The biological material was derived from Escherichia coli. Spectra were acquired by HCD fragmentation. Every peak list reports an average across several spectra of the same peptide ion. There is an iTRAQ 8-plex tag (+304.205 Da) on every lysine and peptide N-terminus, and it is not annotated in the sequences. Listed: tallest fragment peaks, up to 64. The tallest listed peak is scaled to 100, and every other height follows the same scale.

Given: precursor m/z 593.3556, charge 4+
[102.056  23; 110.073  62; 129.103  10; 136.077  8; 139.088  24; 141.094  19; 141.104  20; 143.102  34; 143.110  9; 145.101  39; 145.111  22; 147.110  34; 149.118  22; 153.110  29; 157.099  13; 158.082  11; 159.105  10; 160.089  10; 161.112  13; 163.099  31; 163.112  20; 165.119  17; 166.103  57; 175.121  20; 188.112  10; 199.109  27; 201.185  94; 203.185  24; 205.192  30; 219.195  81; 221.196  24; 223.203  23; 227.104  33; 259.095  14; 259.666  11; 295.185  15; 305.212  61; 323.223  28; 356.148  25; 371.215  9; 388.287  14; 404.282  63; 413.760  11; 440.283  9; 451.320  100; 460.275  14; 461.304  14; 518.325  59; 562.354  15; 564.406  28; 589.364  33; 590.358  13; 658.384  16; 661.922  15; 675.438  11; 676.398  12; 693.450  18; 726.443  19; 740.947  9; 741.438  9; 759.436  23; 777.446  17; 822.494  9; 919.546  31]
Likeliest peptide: VNASTLKEPEEIK
How sure: 99%
Molecular formula: C84[13C]21H180N25[15N]3O32
Matched intensity: 37%
Bond coverage: 12 of 12
Organism: Escherichia coli
Order not shown by the fragments: none
Assigned peaks: {"y(1)": 451.320, "b(1)": 404.282, "whole tag": 305.212, "b(2)": 518.325, "b(3)": 589.364, "y(5)": 919.546, "y(2)": 564.406, "EPE internal": 356.148, "b(5)-H2O": 759.436, "E immonium": 102.056, "b(8)²⁺": 726.443, "y(3)": 693.450, "b(5)": 777.446, "b(4)-H2O": 658.384, "b(7)²⁺": 661.922, "y(5)²⁺": 460.275, "b(3) 13C": 590.358, "b(4)": 676.398, "y(3)-H2O": 675.438, "y(4)": 822.494, "y(7)²⁺": 740.947, "y(7)²⁺ 13C": 741.438}